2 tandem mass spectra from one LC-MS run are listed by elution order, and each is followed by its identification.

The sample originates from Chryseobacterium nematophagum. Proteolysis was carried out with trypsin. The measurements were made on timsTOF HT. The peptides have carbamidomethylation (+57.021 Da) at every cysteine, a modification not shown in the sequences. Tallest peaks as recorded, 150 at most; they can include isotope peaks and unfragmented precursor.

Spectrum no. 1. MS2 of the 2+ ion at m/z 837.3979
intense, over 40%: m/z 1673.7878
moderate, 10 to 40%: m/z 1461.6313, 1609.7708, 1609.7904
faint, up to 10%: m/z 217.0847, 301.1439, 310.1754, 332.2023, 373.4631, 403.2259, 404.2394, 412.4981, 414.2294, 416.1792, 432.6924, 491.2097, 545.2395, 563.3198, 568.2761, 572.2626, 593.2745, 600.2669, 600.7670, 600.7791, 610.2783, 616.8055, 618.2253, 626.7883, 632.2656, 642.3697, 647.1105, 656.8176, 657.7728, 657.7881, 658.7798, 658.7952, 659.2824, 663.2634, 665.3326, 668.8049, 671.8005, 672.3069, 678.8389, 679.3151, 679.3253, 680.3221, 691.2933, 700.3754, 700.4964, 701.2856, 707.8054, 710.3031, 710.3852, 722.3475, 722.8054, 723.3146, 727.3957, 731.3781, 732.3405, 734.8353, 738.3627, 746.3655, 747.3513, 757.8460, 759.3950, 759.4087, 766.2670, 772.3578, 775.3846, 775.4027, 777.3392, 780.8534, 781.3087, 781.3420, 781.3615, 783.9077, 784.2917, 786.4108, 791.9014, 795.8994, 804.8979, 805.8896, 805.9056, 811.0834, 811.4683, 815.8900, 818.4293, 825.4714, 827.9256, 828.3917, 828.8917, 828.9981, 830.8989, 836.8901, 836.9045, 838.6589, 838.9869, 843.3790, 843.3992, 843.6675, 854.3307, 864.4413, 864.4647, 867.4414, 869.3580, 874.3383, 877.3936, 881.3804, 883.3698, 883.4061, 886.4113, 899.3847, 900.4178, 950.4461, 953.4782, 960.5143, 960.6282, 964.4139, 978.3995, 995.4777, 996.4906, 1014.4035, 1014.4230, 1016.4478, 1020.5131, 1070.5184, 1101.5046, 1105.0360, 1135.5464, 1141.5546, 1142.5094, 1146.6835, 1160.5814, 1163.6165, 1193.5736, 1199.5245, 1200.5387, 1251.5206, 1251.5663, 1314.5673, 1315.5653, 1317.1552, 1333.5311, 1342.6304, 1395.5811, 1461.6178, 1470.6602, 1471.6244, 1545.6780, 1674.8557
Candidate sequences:
1. IVFDGKDGYM[+15.9949]EAQGK	very high
Bonds covered: 11 of 14 | Observed mass: 1672.781 Da
What each peak is: parent (1673.7878), y(13) (1461.6313), y(6) (679.3151), y(6) iso1 (680.3221), y(14)^2 (780.8534), y(8) (899.3847), y(12)^2 (657.7881), y(11)^2 (600.2669), b(10) (1142.5094), y(4) (403.2259), b(12)^2 (671.8005), b(7) (775.4027), y(13)-NH3^2 (722.8054), y(14)^2 iso1 (781.3615), y(9) (1014.4035), y(11)^2 iso1 (600.7670), parent-NH3^2 (828.8917), parent-H2O^2 (828.3917), b(12)^2 iso1 (672.3069), b(6)-H2O (642.3697), y(11) (1199.5245), b(9) (995.4777), y(12) iso1 (1315.5653), y(12) (1314.5673), b(13) (1470.6602), y(8)-H2O (881.3804)

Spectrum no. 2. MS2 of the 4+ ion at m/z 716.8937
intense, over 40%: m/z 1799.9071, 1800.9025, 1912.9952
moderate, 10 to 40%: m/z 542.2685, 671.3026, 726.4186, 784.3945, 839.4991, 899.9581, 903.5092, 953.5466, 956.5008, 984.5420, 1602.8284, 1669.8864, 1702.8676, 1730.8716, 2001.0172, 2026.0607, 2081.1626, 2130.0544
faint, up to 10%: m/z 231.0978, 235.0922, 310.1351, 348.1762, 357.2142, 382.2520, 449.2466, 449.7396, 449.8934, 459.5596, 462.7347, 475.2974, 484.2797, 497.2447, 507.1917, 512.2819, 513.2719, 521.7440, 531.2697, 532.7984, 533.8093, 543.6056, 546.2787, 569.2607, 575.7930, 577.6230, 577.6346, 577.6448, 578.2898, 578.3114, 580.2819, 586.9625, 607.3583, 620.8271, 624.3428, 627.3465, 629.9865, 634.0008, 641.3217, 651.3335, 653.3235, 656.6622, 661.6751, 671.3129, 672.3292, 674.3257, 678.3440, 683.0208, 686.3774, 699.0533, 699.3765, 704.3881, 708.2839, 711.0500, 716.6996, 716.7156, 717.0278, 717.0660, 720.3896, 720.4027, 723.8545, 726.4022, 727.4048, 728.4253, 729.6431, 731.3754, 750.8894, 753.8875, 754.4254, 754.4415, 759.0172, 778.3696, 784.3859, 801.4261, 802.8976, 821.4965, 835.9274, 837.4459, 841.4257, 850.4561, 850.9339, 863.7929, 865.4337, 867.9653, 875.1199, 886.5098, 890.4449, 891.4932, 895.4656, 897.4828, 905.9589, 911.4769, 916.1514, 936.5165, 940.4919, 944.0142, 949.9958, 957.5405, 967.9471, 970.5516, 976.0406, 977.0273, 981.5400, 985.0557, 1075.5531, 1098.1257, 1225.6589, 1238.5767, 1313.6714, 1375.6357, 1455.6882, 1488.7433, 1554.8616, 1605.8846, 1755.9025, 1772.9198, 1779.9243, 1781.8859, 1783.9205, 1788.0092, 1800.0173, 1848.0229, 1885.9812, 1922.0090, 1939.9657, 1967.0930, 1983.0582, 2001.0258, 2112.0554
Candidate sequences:
1. IKNPSSVLNLEDLKPGVYLLEFTM[+15.9949]K	very high
Bonds covered: 13 of 24 | Observed mass: 2863.546 Da
What each peak is: y(15)^2 (899.9581), y(16)^2 (956.5008), y(5) (671.3026), b(7) (726.4186), b(9) (953.5466), y(14) (1669.8864), b(8) (839.4991), b(19) (2081.1626), y(6) (784.3945), y(4) (542.2685), y(17) (2026.0607), b(18)^2 (984.5420), y(6)-CH4SO (720.3896), y(16)-CH4SO (1848.0229), b(17)-NH3 (1788.0092), b(9)-NH3 (936.5165), y(14)-CH4SO (1605.8846), y(13) (1554.8616), y(15)-NH3 (1781.8859), b(6) (627.3465), b(10)^2 (533.8093), y(7) (897.4828), y(11) (1313.6714), b(8)-H2O (821.4965), y(7)^2 (449.2466), y(15)-CH4SO^2 (867.9653), internal DLK (357.2142), y(23)^3 (875.1199), b(18)-NH3^2 (976.0406), internal PSSVL (484.2797)